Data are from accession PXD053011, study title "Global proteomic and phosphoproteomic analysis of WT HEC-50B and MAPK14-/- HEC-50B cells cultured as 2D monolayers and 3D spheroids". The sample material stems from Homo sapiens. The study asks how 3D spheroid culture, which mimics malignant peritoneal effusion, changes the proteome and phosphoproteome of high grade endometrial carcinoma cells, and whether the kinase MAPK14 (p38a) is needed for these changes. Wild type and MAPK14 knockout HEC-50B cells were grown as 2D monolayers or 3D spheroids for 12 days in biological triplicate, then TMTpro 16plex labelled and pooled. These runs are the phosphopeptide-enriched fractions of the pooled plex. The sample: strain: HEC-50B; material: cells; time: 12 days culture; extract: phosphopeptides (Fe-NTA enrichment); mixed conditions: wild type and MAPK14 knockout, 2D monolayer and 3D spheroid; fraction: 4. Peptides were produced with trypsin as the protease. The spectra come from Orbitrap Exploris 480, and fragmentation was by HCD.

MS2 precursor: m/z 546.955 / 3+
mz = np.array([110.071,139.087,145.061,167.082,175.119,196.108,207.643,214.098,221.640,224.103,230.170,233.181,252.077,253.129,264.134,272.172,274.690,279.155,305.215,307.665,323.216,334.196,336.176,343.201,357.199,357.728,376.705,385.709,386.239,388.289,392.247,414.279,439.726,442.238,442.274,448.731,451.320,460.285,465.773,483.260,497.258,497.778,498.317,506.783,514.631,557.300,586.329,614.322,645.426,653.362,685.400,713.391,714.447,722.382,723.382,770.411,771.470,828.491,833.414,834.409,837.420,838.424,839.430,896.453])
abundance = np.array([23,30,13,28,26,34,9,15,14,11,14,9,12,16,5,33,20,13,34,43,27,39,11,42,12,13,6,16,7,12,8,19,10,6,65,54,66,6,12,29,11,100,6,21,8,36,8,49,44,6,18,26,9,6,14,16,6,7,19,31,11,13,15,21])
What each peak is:
- 451.320: y1
- 448.731: b6-H3PO4²⁺
- 645.426: y3
- 557.300: b2
- 305.215: whole tag
- 323.216: y3²⁺
- 110.071: Imm-H
- 896.453: b6-H3PO4
- 274.690: y2²⁺
- 770.411: b4
- 385.709: b4²⁺
- 357.728: y4-H3PO4²⁺
- 279.155: b2²⁺
- 497.258: b7-H3PO4²⁺
- 336.176: b3²⁺
- 714.447: y4-H3PO4
- 392.247: a1
- 386.239: y5-H3PO4²⁺
- 376.705: b4-H2O²⁺
- 771.470: y5-H3PO4
Call: [+304.2071]-DHNVGS[+79.9663]PPK[+304.2071] - 90%; or [+304.2071]-HDNVGS[+79.9663]PPK[+304.2071] - 10%
The peaks leave doubt about the order of one residue pair.
PTMs: a TMTpro tag on the N-terminus, phosphorylation on S6 and a TMTpro tag on K9; Chemical formula: C56[13C]14H114N15[15N]4O23P; Monoisotopic mass: 1637.8424 Da; Bond coverage: 6 of 8; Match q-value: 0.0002; Protein: Bridge-like lipid transfer protein family member 3B (BLTP3B, A0JNW5); Position in protein: 409-417; Protein's organism: Homo sapiens; Measured neutral mass: 1637.843 Da